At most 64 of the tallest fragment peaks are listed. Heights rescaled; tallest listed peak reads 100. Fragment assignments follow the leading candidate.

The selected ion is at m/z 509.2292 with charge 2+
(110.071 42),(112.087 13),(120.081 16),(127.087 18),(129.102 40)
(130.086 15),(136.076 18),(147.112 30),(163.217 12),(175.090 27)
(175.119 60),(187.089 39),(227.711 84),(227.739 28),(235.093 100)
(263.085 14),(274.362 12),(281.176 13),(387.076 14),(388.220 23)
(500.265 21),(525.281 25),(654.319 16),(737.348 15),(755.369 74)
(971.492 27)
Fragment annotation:
147.112 y1 +K
388.220 y4 +SGP
525.281 y5 +H
654.319 y6 +E
755.369 y7 +T
263.085 b2 +C[Methylthio]L
129.102 y1-H2O
130.086 y1-NH3
737.348 y7-H2O
235.093 a2
110.071 H immonium
Interpretation: C[Methylthio]LTEHSGPK
Probability: 99%
Competing matches: nothing close
Modified residues: methylthio (MMTS) blocking on C1; Molecular formula: C41H68N12O14S2; Calculated monoisotopic mass: 1016.4419 Da; Intensity explained: 49%; Backbone bonds with an ion: 5 of 8; Source protein: DnaJ homolog subfamily C member 14 (DNAJC14, Q6Y2X3); Taxon: Homo sapiens

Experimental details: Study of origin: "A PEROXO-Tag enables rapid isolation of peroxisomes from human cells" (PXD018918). The sample analysed here came from Homo sapiens. Experimental condition: strain: HEK293T; material: whole-cell lysate; extract: none (whole-cell digest); pool: Control-PEROXO and HA-PEROXO cells combined, high pH fractionated. The proteins had been digested by trypsin. The mass spectrometer used for acquisition was Q Exactive HF-X.